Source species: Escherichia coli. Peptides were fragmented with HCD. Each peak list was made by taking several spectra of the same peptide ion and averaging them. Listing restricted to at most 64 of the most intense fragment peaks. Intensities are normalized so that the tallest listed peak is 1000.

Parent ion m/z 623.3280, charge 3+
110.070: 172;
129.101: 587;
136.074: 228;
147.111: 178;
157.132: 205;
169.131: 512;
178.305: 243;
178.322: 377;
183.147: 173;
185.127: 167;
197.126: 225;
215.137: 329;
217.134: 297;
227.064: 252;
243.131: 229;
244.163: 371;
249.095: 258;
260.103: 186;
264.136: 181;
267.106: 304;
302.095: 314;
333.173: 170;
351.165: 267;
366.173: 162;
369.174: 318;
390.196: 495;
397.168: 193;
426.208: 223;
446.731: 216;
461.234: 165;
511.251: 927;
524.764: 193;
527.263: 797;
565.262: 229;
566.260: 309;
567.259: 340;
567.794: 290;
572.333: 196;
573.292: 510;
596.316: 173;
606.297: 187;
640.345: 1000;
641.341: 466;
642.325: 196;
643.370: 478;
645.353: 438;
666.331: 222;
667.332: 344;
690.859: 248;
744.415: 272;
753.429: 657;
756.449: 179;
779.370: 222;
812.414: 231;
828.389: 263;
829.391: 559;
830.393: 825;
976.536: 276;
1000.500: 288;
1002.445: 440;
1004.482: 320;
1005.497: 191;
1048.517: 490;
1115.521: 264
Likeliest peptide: LMDKVEN[Deamidated]GNIILHTNR
Match confidence: weak
Lower-ranked matches: LMDKVENGN[Deamidated]IILHTNR (weak)
Same sequence; the site is what is uncertain.
From protein: Thioredoxin reductase (trxB, P0A9P4)
Protein positions: 191-206
Taxon: Escherichia coli
Fragment annotation under the best match: immonium H = 110.070 | a2 = 217.134 | y4(2+) = 264.136 | internal EN[Deamidated]G = 302.095 | y4 = 527.263 | y10-H2O(2+) = 567.794 | b11-NH3(2+) = 606.297 | y5 = 640.345 | y5 13C = 641.341 | y12(2+) = 690.859 | y6 = 753.429 | y14(2+) = 812.414 | b9 = 1002.445 | b10 = 1115.521